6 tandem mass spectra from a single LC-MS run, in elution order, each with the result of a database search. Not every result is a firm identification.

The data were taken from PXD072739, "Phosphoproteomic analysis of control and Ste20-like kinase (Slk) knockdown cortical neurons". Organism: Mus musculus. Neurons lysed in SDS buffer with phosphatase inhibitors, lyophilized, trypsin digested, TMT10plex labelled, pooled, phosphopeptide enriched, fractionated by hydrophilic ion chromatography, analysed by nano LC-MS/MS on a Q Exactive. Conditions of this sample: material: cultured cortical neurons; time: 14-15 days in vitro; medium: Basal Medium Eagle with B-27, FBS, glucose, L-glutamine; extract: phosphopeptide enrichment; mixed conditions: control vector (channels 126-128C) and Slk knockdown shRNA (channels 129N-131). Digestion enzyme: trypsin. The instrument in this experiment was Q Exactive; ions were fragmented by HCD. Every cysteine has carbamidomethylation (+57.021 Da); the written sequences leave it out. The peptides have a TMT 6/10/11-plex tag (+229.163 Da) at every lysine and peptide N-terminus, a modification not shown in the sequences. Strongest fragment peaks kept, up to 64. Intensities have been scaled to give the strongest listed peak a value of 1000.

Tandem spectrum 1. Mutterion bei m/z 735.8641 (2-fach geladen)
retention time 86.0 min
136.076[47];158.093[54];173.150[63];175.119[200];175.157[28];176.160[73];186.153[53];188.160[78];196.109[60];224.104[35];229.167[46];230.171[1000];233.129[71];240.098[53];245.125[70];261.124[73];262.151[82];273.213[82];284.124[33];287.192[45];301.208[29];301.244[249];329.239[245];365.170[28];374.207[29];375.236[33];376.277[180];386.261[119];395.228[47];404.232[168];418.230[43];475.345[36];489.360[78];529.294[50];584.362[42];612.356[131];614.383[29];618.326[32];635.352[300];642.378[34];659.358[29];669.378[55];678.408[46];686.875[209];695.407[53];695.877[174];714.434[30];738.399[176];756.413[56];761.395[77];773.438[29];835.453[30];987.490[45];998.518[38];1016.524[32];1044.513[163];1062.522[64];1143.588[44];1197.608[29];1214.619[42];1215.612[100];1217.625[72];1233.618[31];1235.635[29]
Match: VGPEGS[Phospho]PYLSR
Confidence: 0.99
Precursor neutral mass: 1469.714 Da
Fragment matches:
136.076[47] "immonium Y";158.093[54] "y1-NH3+";173.150[63] "?";175.119[200] "y1+";175.157[28] "?";176.160[73] "?";186.153[53] "?";188.160[78] "?";196.109[60] "?";224.104[35] "?";229.167[46] "?";230.171[1000] "cleaved tag";233.129[71] "internal PY-CO";240.098[53] "?";245.125[70] "y2-NH3+";261.124[73] "internal PY";262.151[82] "y2+";273.213[82] "?";284.124[33] "internal GPE";287.192[45] "?";301.208[29] "?";301.244[249] "a1+";329.239[245] "b1+";365.170[28] "?";374.207[29] "internal PYL";375.236[33] "y3+";376.277[180] "?";386.261[119] "b2+";395.228[47] "?";404.232[168] "?";418.230[43] "?";475.345[36] "?";489.360[78] "?";529.294[50] "?";584.362[42] "a4+";612.356[131] "b4+";614.383[29] "?";618.326[32] "y5-NH3+";635.352[300] "y5+";642.378[34] "?";659.358[29] "?";669.378[55] "b5+";678.408[46] "?";686.875[209] "precursor-H3PO4++";695.407[53] "?";695.877[174] "?";714.434[30] "?";738.399[176] "b6-H3PO4+";756.413[56] "?";761.395[77] "y7-H3PO4+";773.438[29] "?";835.453[30] "b7-H3PO4+";987.490[45] "y9-H3PO4+";998.518[38] "b8-H3PO4+";1016.524[32] "?";1044.513[163] "y10-H3PO4+";1062.522[64] "?";1143.588[44] "?";1197.608[29] "?";1214.619[42] "?";1215.612[100] "?";1217.625[72] "?";1233.618[31] "?";1235.635[29] "?"

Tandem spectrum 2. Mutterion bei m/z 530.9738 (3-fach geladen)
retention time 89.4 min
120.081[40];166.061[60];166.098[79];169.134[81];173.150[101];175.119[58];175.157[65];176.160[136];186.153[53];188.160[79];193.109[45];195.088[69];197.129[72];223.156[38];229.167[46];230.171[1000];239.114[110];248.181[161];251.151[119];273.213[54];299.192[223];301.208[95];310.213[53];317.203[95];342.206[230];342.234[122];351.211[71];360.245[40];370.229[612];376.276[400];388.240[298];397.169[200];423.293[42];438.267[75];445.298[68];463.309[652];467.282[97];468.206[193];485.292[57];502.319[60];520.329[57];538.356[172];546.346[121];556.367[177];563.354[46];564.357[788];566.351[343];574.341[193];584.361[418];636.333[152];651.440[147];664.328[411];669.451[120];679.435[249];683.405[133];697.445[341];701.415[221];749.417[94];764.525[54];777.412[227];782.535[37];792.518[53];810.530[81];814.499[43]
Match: VGMLALEM[Oxidation]LGRR
Confidence: 0.90
Precursor neutral mass: 1589.900 Da
Fragment matches:
120.081[40] "?";166.061[60] "?";166.098[79] "?";169.134[81] "?";173.150[101] "?";175.119[58] "y1+";175.157[65] "?";176.160[136] "?";186.153[53] "?";188.160[79] "?";193.109[45] "?";195.088[69] "?";197.129[72] "?";223.156[38] "?";229.167[46] "?";230.171[1000] "cleaved tag";239.114[110] "?";248.181[161] "?";251.151[119] "?";273.213[54] "?";299.192[223] "?";301.208[95] "?";310.213[53] "?";317.203[95] "?";342.206[230] "?";342.234[122] "?";351.211[71] "?";360.245[40] "?";370.229[612] "y3-H2O+";376.276[400] "?";388.240[298] "y3+";397.169[200] "?";423.293[42] "?";438.267[75] "?";445.298[68] "?";463.309[652] "?";467.282[97] "?";468.206[193] "?";485.292[57] "?";502.319[60] "?";520.329[57] "?";538.356[172] "?";546.346[121] "?";556.367[177] "?";563.354[46] "?";564.357[788] "?";566.351[343] "?";574.341[193] "?";584.361[418] "y5-CH4SO+";636.333[152] "?";651.440[147] "?";664.328[411] "?";669.451[120] "?";679.435[249] "?";683.405[133] "b5-H2O+";697.445[341] "?";701.415[221] "b5+";749.417[94] "?";764.525[54] "?";777.412[227] "y6+";782.535[37] "?";792.518[53] "?";810.530[81] "?";814.499[43] "b6+"

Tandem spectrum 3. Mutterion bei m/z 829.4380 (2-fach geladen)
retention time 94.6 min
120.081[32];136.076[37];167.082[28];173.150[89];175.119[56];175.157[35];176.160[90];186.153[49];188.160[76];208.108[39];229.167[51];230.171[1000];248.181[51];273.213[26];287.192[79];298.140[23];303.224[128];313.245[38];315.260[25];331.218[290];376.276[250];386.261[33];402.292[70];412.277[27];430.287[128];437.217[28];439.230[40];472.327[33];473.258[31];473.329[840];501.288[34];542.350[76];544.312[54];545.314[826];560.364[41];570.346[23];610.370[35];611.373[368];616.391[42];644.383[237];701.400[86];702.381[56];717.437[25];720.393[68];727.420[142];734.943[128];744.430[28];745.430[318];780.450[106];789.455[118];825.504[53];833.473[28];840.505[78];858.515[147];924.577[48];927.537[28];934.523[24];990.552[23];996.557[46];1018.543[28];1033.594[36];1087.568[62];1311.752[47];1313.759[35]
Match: TVDVTICS[Phospho]PK
Confidence: 0.98
Precursor neutral mass: 1656.861 Da
Fragment matches:
120.081[32] "?";136.076[37] "?";167.082[28] "?";173.150[89] "?";175.119[56] "?";175.157[35] "?";176.160[90] "?";186.153[49] "?";188.160[76] "?";208.108[39] "?";229.167[51] "?";230.171[1000] "cleaved tag";248.181[51] "?";273.213[26] "?";287.192[79] "?";298.140[23] "?";303.224[128] "a1+";313.245[38] "?";315.260[25] "?";331.218[290] "b1+";376.276[250] "y1+";386.261[33] "?";402.292[70] "a2+";412.277[27] "b2-H2O+";430.287[128] "b2+";437.217[28] "?";439.230[40] "?";472.327[33] "?";473.258[31] "?";473.329[840] "y2+";501.288[34] "?";542.350[76] "y3-H3PO4+";544.312[54] "?";545.314[826] "b3+";560.364[41] "?";570.346[23] "?";610.370[35] "?";611.373[368] "?";616.391[42] "a4+";644.383[237] "b4+";701.400[86] "?";702.381[56] "y4-H3PO4+";717.437[25] "a5+";720.393[68] "?";727.420[142] "b5-H2O+";734.943[128] "?";744.430[28] "?";745.430[318] "b5+";780.450[106] "precursor-H3PO4++";789.455[118] "?";825.504[53] "?";833.473[28] "?";840.505[78] "b6-H2O+";858.515[147] "b6+";924.577[48] "?";927.537[28] "?";934.523[24] "?";990.552[23] "a7+";996.557[46] "?";1018.543[28] "b7+";1033.594[36] "?";1087.568[62] "b8-H3PO4+";1311.752[47] "?";1313.759[35] "?"

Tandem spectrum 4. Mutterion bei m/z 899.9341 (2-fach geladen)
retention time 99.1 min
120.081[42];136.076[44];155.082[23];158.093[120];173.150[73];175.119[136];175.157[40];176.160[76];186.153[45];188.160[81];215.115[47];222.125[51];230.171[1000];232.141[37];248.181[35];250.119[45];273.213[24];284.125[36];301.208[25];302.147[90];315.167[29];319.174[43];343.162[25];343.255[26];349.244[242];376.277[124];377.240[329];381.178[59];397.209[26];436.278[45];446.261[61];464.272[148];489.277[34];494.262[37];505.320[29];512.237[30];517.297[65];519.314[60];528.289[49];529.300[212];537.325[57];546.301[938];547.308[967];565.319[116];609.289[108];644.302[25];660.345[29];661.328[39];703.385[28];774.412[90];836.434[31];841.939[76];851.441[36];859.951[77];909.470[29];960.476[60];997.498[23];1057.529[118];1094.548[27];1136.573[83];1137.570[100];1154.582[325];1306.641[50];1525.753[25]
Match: FST[Phospho]PPGELDGGISGR
Confidence: 0.98
Precursor neutral mass: 1797.854 Da
Fragment matches:
120.081[42] "immonium F";136.076[44] "?";155.082[23] "internal PG";158.093[120] "y1-NH3+";173.150[73] "?";175.119[136] "y1+";175.157[40] "?";176.160[76] "?";186.153[45] "?";188.160[81] "?";215.115[47] "y2-NH3+";222.125[51] "?";230.171[1000] "cleaved tag";232.141[37] "y2+";248.181[35] "?";250.119[45] "?";273.213[24] "?";284.125[36] "internal PGE";301.208[25] "?";302.147[90] "y3-NH3+";315.167[29] "internal GGIS";319.174[43] "y3+";343.162[25] "internal LDGG";343.255[26] "?";349.244[242] "a1+";376.277[124] "?";377.240[329] "b1+";381.178[59] "internal PPGE";397.209[26] "internal PGEL";436.278[45] "a2+";446.261[61] "b2-H2O+";464.272[148] "b2+";489.277[34] "y5+";494.262[37] "internal PPGEL";505.320[29] "?";512.237[30] "internal PGELD";517.297[65] "?";519.314[60] "?";528.289[49] "y6-H2O+";529.300[212] "?";537.325[57] "?";546.301[938] "y6+";547.308[967] "b3-H3PO4+";565.319[116] "?";609.289[108] "internal PPGELD";644.302[25] "y7-NH3+";660.345[29] "?";661.328[39] "y7+";703.385[28] "?";774.412[90] "y8+";836.434[31] "?";841.939[76] "?";851.441[36] "?";859.951[77] "?";909.470[29] "?";960.476[60] "y10+";997.498[23] "?";1057.529[118] "y11+";1094.548[27] "?";1136.573[83] "y12-H2O+";1137.570[100] "y12-H2O+ 13C";1154.582[325] "y12+";1306.641[50] "?";1525.753[25] "?"

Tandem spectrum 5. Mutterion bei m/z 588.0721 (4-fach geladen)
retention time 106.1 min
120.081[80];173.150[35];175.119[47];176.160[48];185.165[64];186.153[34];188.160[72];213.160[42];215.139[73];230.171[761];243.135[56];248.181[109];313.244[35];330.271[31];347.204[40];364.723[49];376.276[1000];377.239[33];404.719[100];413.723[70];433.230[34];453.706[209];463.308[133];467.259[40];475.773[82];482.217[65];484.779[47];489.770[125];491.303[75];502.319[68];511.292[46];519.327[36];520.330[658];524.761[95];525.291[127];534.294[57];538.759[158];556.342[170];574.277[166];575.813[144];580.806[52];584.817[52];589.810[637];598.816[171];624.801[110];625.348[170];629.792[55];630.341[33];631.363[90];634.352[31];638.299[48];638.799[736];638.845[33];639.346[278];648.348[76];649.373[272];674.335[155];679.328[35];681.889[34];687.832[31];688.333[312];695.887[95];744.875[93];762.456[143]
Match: S[Phospho]RTHDGLAEVLVLEGSK
Confidence: 0.65
Other contenders: SRT[Phospho]HDGLAEVLVLEGSK (prob. 0.30)
The site of the modification is ambiguous.
Precursor neutral mass: 2348.259 Da
Fragment matches under the best match:
120.081[80] "?";173.150[35] "?";175.119[47] "?";176.160[48] "?";185.165[64] "internal VL-CO";186.153[34] "?";188.160[72] "?";213.160[42] "internal VL";215.139[73] "internal LE-CO";230.171[761] "cleaved tag";243.135[56] "internal LE";248.181[109] "?";313.244[35] "?";330.271[31] "?";347.204[40] "b4-H3PO4++";364.723[49] "?";376.276[1000] "y1+";377.239[33] "?";404.719[100] "b5-H3PO4++";413.723[70] "?";433.230[34] "b6-H3PO4++";453.706[209] "b5++";463.308[133] "y2+";467.259[40] "?";475.773[82] "?";482.217[65] "b6++";484.779[47] "?";489.770[125] "b7-H3PO4++";491.303[75] "?";502.319[68] "y3-H2O+";511.292[46] "?";519.327[36] "?";520.330[658] "y3+";524.761[95] "?";525.291[127] "b8-H3PO4++";534.294[57] "?";538.759[158] "b7++";556.342[170] "b3-H3PO4+";574.277[166] "b8++";575.813[144] "?";580.806[52] "?";584.817[52] "?";589.810[637] "b9-H3PO4++";598.816[171] "?";624.801[110] "?";625.348[170] "?";629.792[55] "b9-H2O++";630.341[33] "?";631.363[90] "y4-H2O+";634.352[31] "?";638.299[48] "?";638.799[736] "b9++";638.845[33] "?";639.346[278] "b10-H3PO4++";648.348[76] "?";649.373[272] "y4+";674.335[155] "?";679.328[35] "b10-H2O++";681.889[34] "?";687.832[31] "?";688.333[312] "b10++";695.887[95] "b11-H3PO4++";744.875[93] "b11++";762.456[143] "y5+"

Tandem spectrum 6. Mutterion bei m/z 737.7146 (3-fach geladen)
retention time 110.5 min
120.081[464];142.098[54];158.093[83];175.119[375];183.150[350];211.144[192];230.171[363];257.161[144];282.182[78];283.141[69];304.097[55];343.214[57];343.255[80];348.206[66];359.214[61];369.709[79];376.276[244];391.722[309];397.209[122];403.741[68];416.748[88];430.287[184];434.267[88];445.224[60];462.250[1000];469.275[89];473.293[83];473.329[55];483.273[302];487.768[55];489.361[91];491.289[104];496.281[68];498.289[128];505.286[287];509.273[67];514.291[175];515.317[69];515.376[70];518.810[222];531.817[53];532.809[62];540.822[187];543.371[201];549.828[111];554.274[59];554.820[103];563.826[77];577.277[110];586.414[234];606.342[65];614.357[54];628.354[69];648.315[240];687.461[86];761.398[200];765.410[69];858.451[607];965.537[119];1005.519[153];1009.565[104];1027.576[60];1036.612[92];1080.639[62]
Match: ERPT[Phospho]SLNVFPLADGMVR
Confidence: 0.80
Other contenders: ERPTS[Phospho]LNVFPLADGMVR (prob. 0.15)
The site of the modification is ambiguous.
Precursor neutral mass: 2210.122 Da
Fragment matches under the best match:
120.081[464] "immonium F";142.098[54] "?";158.093[83] "y1-NH3+";175.119[375] "y1+";183.150[350] "internal PL-CO";211.144[192] "internal PL";230.171[363] "cleaved tag";257.161[144] "y2-NH3+";282.182[78] "internal PLA";283.141[69] "?";304.097[55] "internal DGM";343.214[57] "?";343.255[80] "?";348.206[66] "b4-H3PO4++";359.214[61] "b1+";369.709[79] "?";376.276[244] "?";391.722[309] "b5-H3PO4++";397.209[122] "internal PLAD";403.741[68] "?";416.748[88] "?";430.287[184] "?";434.267[88] "?";445.224[60] "y4-NH3+";462.250[1000] "y4+";469.275[89] "?";473.293[83] "?";473.329[55] "?";483.273[302] "?";487.768[55] "?";489.361[91] "?";491.289[104] "?";496.281[68] "?";498.289[128] "b2-NH3+";505.286[287] "b7-H3PO4++";509.273[67] "?";514.291[175] "?";515.317[69] "b2+";515.376[70] "?";518.810[222] "?";531.817[53] "?";532.809[62] "?";540.822[187] "?";543.371[201] "?";549.828[111] "?";554.274[59] "b7++";554.820[103] "b8-H3PO4++";563.826[77] "?";577.277[110] "y5+";586.414[234] "?";606.342[65] "?";614.357[54] "?";628.354[69] "b9-H3PO4++";648.315[240] "y6+";687.461[86] "?";761.398[200] "y7+";765.410[69] "?";858.451[607] "y8+";965.537[119] "?";1005.519[153] "y9+";1009.565[104] "b7-H3PO4+";1027.576[60] "?";1036.612[92] "?";1080.639[62] "?"